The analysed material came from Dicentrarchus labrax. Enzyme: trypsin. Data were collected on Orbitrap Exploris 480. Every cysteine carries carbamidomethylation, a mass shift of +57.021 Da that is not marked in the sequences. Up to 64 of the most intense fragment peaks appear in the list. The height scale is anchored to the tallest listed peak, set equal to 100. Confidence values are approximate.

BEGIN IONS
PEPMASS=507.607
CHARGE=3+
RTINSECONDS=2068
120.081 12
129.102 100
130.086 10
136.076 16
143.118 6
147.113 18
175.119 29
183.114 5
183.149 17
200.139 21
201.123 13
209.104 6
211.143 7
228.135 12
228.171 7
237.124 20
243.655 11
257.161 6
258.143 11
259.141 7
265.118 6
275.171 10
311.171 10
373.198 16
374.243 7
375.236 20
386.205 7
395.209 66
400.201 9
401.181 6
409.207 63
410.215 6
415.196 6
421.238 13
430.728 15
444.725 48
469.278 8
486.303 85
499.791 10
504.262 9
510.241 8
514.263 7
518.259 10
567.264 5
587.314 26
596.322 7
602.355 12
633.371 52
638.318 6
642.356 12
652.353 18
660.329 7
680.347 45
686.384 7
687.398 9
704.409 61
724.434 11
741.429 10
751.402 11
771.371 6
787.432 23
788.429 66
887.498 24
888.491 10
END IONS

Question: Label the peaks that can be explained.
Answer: 175.119 -> y1+; 486.303 -> y4+; 243.655 -> y4++; 633.371 -> y5+; 704.409 -> y6+; 421.238 -> y7++; 510.241 -> b4+; 567.264 -> b5+; 680.347 -> b6+; 409.207 -> b7++; 444.725 -> b8++; 518.259 -> b9++; 259.141 -> y2-NH3+; 469.278 -> y4-NH3+; 400.201 -> b7-H2O++; 652.353 -> a6+; 183.149 -> internal PI-CO; 209.104 -> internal HA; 211.143 -> internal PI; 120.081 -> immonium F

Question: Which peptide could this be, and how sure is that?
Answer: THRDGLHAFPITR
How sure: 0.99

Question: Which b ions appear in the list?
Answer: b4, b5, b6, b7, b8 and b9.

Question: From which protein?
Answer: Hemopexin (hpxb, A0A8C4HWD1), residues 290 to 302 (shared; other genes: 1).